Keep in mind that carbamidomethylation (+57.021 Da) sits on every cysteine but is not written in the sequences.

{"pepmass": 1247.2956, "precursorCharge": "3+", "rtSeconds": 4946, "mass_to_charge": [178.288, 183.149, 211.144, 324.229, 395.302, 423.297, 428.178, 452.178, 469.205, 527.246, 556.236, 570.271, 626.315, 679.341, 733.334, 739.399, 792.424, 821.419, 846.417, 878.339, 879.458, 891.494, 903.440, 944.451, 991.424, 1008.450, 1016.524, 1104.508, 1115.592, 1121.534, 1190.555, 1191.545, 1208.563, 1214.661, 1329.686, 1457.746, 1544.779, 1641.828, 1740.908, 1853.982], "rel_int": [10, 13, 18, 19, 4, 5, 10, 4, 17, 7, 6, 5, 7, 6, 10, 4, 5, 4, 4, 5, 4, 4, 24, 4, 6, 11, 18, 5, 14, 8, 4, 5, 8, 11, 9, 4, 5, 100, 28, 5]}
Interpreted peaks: {"183.149": "int(PI-CO)", "211.144": "int(PI)", "324.229": "int(PII)", "423.297": "int(PIIV)", "428.178": "int(PSQD)", "469.205": "int(PANGE)", "527.246": "int(PSQDV)", "570.271": "y4", "626.315": "int(PSQDVV)", "733.334": "y5", "821.419": "y14^2", "846.417": "y6", "878.339": "b8-NH3", "903.440": "y7", "944.451": "b9-CH4SO", "991.424": "b9-NH3", "1008.450": "b9", "1016.524": "y8", "1104.508": "b10-NH3", "1115.592": "y9", "1121.534": "b10", "1190.555": "b11-H2O", "1191.545": "b11-NH3", "1208.563": "b11", "1214.661": "y10", "1329.686": "y11", "1457.746": "y12", "1544.779": "y13", "1641.828": "y14", "1740.908": "y15", "1853.982": "y16"}
Best candidate: ALM[Oxidation]M[Oxidation]STNNILSPANGEPIIVPSQDVVLGLYYMTR - strong
PTMs: oxidation on M3 and oxidation on M4
Elemental formula: C164H267N41O52S3
Share of listed intensity explained: 89%
Cleavages seen: 16 of 33
From protein: DNA-directed RNA polymerase subunit beta' (rpoC, P0A8T8)
Residues: 482-515

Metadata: The sample under study is from Escherichia coli. Sample details: run type: fraction series; strain: K12; material: affinity pull-down eluate from cell lysate; genotype: SPA-tagged yacL; treatment: anti-FLAG pull-down, bait YacL; extract: sulfo-SDA crosslinked tryptic peptides, peptide size exclusion fraction; fraction: SEC fraction 06. Proteolysis: trypsin. Instrument of acquisition: Orbitrap Fusion Lumos.